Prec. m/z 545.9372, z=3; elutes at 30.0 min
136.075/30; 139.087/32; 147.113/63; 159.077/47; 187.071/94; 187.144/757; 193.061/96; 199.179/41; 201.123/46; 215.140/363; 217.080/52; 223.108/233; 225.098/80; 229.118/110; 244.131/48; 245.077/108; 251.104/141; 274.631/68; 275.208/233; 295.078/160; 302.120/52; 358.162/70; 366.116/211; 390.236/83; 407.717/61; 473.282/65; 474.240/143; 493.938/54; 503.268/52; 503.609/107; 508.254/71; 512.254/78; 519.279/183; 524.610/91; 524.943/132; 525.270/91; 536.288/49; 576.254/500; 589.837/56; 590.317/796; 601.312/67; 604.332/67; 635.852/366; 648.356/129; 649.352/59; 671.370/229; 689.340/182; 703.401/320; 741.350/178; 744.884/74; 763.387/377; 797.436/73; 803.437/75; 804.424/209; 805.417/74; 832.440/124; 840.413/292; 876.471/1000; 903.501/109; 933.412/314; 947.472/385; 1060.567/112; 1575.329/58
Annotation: y1 147.113, int(LD-CO) 201.123, int(LD) 229.118, int(DK) 244.131, int(DE) 245.077, y2 275.208, b2 295.078, b3-CH4SO 302.120, int(LDE) 358.162, b3 366.116, y3 390.236, y7-H2O²⁺ 407.717, y8²⁺ 474.240, b5-CH4SO 512.254, y4 519.279, precursor-CH4SO³⁺ 524.610, precursor-CH4SO³⁺ M+1 524.943, b5 576.254, y5 590.317, y11²⁺ 635.852, y12²⁺ 671.370, b6 689.340, y6 703.401, y13²⁺ 744.884, y7 832.440, b8 933.412, y8 947.472, y9 1060.567
Best match: M[Oxidation]M[Oxidation]APILDEIAEDKK
Assignment confidence: 99%
Modified residues: oxidation on M1 and oxidation on M2; Formula: C69H118N16O25S2; Calculated monoisotopic mass: 1634.7895 Da; Mass error: +0.1 ppm; Matched intensity: 50%; Bonds covered: 12 of 13; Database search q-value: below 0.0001; Protein match: Thioredoxin (trxA2, A0A0D8FT52); Position in protein: 38-51; Species: Ferrimicrobium acidiphilum; Order taken from the database: P4-I5

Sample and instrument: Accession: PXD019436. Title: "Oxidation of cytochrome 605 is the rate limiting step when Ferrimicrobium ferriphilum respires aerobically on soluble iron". Sample origin: Ferrimicrobium acidiphilum DSM 19497. Recorded for this sample: strain: DSM 19497; material: cells. Proteins were cut into peptides with trypsin. Fragmentation: HCD; instrument: Orbitrap Fusion.